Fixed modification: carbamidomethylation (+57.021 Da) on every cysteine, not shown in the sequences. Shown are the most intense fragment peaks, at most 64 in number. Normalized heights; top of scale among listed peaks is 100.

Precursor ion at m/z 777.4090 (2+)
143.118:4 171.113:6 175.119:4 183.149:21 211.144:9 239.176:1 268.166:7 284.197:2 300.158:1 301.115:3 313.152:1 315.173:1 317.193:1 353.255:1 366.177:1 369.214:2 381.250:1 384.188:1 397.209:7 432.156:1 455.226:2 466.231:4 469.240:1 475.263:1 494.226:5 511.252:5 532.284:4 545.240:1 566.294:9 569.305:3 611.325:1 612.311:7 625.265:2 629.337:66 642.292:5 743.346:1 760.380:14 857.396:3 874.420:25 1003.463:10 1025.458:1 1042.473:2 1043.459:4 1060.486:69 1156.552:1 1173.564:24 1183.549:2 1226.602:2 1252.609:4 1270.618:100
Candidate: GLIPLGENMPGGTAAR
P(correct): 99%
Modifications: none; Elemental formula: C66H112N20O21S; Mass error: +0.2 ppm; Explained intensity: 92%; Precursor neutral mass: 1552.803 Da
Ion assignments: 1270.62 = y13 | 1060.49 = y11 | 629.34 = y7 | 874.42 = y9 | 1173.56 = y12 | 183.15 = int(IP-28) | 760.38 = y8 | 1003.46 = y10 | 211.14 = int(IP) | 612.31 = y7-17 | 397.21 = int(PLGE) | 268.17 = int(PLG) | 171.11 = b2 | 642.29 = int(PLGENM) | 511.25 = int(PLGEN) | 175.12 = y1 | 532.28 = y6 | 1043.46 = y11-17 | 143.12 = a2 | 1252.61 = y13-18 | 301.12 = int(GEN) | 857.40 = y9-17 | 284.20 = b3 | 1042.47 = y11-18 | 455.23 = int(PGGTAA) | 381.25 = b4 | 313.15 = int(PGGT) | 743.35 = y8-17 | 317.19 = y3 | 353.26 = a4 | 432.16 = int(GENM) | 1156.55 = y12-17 | 300.16 = int(LGE) | 475.26 = y5 | 611.33 = y7-18 | 384.19 = int(PGGTA)

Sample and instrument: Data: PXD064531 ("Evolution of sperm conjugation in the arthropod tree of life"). Sample conditions: organism: Cuerna striata; material: spermatostyles (pooled from several males); extract: SDS-PAGE gel slice, in-gel tryptic digest; fraction: gel slice 3. Peptides were produced with trypsin as the protease. Measured on Orbitrap Fusion Lumos.